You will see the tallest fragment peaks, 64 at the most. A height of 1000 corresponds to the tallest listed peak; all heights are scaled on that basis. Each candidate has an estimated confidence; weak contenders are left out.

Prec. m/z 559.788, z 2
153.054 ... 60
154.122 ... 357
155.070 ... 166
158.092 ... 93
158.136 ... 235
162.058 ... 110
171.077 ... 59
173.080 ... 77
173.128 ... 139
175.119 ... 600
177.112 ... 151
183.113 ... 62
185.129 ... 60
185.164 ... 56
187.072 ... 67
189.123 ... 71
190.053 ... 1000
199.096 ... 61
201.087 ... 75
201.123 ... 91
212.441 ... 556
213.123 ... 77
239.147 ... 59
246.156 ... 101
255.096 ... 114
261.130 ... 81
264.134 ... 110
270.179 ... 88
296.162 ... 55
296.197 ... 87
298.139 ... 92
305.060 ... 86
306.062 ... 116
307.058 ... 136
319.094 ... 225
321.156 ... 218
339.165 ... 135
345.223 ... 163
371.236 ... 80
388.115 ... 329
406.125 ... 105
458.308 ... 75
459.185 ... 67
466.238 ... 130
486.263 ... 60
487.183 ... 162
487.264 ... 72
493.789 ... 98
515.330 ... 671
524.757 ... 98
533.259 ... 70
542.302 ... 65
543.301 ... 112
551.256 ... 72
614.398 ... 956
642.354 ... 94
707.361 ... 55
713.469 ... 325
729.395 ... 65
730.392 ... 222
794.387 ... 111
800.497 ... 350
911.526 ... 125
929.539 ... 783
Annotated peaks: 158.092: y1-NH3 | 162.058: a1 | 175.119: y1 | 190.053: b1 | 246.156: y2 | 255.096: b2-CH4SO | 270.179: VGI internal | 319.094: b2 | 345.223: y3 | 388.115: b3-H2O | 406.125: b3 | 458.308: y4 | 487.183: b4-H2O | 515.330: y5 | 614.398: y6 | 713.469: y7 | 800.497: y8 | 911.526: y9-H2O | 929.539: y9
First choice: [Acetyl]-M[Oxidation]ESVVGIVAR
Assignment confidence: 0.90
Other contenders: none
Mods: acetylation on the N-terminus and oxidation on M1
Formula: C47H83N13O16S
Theoretical neutral mass: 1117.5801 Da
Intensity explained: 56%
Bonds covered: 9 of 9
Protein's organism: Chlamydomonas reinhardtii
Residues the ladder does not order: none

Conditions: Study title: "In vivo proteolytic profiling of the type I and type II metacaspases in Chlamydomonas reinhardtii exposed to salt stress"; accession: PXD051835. Sample source (organism): Chlamydomonas reinhardtii. Sample conditions: material: cells; extract: N-terminal peptides enriched by strong cation exchange; mix: wild type (light label) and metacaspase mutant (heavy label). Enzymatic digestion was performed using trypsin. Instrument = Q Exactive HF; fragmentation = HCD.